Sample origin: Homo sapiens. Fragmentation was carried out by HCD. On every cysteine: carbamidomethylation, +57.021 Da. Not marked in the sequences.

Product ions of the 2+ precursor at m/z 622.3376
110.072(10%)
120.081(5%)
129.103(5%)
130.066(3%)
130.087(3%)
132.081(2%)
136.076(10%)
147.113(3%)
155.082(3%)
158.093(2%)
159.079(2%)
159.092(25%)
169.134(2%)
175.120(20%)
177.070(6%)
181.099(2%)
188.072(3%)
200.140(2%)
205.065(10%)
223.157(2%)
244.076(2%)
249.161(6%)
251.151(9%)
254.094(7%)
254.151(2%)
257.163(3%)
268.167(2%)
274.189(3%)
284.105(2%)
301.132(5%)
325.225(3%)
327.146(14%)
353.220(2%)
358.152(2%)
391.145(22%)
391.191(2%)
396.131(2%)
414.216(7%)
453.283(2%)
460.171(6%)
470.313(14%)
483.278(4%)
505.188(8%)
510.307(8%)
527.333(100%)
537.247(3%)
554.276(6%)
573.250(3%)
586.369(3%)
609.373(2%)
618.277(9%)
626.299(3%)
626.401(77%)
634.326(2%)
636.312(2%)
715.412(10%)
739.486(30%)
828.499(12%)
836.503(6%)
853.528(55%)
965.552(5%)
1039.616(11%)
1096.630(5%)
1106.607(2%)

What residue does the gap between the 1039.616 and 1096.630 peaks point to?
A gap of 57.014 fits glycine (G), residue mass 57.021.

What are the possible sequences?
M[Oxidation]GWNLVGPVVR [0.99]

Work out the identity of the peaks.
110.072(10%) [n/a]
120.081(5%) [n/a]
129.103(5%) [n/a]
130.066(3%) [n/a]
130.087(3%) [n/a]
132.081(2%) [n/a]
136.076(10%) [n/a]
147.113(3%) [n/a]
155.082(3%) [GP internal]
158.093(2%) [y1-17]
159.079(2%) [n/a]
159.092(25%) [imm(W)]
169.134(2%) [n/a]
175.120(20%) [y1]
177.070(6%) [a2]
181.099(2%) [n/a]
188.072(3%) [n/a]
200.140(2%) [n/a]
205.065(10%) [b2]
223.157(2%) [n/a]
244.076(2%) [n/a]
249.161(6%) [n/a]
251.151(9%) [n/a]
254.094(7%) [n/a]
254.151(2%) [VGP internal]
257.163(3%) [y2-17]
268.167(2%) [n/a]
274.189(3%) [y2]
284.105(2%) [n/a]
301.132(5%) [WN internal]
325.225(3%) [n/a]
327.146(14%) [b3-64]
353.220(2%) [VGPV internal]
358.152(2%) [GWN internal]
391.145(22%) [b3]
391.191(2%) [n/a]
396.131(2%) [n/a]
414.216(7%) [WNL internal]
453.283(2%) [y4-17]
460.171(6%) [n/a]
470.313(14%) [y4]
483.278(4%) [n/a]
505.188(8%) [b4]
510.307(8%) [y5-17]
527.333(100%) [y5]
537.247(3%) [n/a]
554.276(6%) [b5-64]
573.250(3%) [n/a]
586.369(3%) [n/a]
609.373(2%) [y6-17]
618.277(9%) [b5]
626.299(3%) [n/a]
626.401(77%) [y6]
634.326(2%) [n/a]
636.312(2%) [n/a]
715.412(10%) [n/a]
739.486(30%) [y7]
828.499(12%) [n/a]
836.503(6%) [y8-17]
853.528(55%) [y8]
965.552(5%) [n/a]
1039.616(11%) [y9]
1096.630(5%) [y10]
1106.607(2%) [n/a]

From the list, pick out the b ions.
b2, b3, b4 and b5.

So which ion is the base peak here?
m/z 527.333 = y5; the last 5 residues (GPVVR), charge 1+.

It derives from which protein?
Glomulin (GLMN, Q92990), residues 61 to 71.